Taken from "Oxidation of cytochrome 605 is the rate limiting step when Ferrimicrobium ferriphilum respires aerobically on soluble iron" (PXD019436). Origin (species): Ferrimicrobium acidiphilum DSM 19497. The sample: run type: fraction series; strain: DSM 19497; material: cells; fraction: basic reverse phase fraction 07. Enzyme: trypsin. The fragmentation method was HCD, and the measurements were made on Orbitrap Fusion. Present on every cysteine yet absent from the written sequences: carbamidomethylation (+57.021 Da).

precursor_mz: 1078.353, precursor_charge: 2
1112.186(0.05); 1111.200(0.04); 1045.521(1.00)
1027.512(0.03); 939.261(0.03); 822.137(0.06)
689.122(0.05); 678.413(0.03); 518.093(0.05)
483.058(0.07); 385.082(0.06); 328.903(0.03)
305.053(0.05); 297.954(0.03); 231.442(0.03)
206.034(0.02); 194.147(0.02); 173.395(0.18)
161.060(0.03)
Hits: unknown